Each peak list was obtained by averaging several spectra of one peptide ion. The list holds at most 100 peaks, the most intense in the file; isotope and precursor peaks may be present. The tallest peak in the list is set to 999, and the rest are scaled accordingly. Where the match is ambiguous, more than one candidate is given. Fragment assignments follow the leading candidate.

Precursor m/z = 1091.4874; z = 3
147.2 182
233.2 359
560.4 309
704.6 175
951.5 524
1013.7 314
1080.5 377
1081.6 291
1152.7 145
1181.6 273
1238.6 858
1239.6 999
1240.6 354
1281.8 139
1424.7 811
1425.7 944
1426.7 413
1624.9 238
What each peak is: {"147.2": "y1", "233.2": "b4^2", "560.4": "y4", "951.5": "y7", "1080.5": "y8", "1081.6": "y8 M+1", "1152.7": "b23-H2O^2", "1181.6": "y9", "1238.6": "y10", "1281.8": "y24-NH3^2", "1424.7": "y11", "1624.9": "y13"}
Assignment: GFM(ox)IQTGDPLGDGTGGQSIWGTEFEDEFHK
Est. probability: 0.90
Modifications: oxidation on M3
Share of listed intensity explained: 58%
Bond coverage: 9 of 29

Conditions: The sample is from Zea mays. Tandem mass spectra were obtained by HCD. MS2 resolution: low (0.5 m/z tolerance).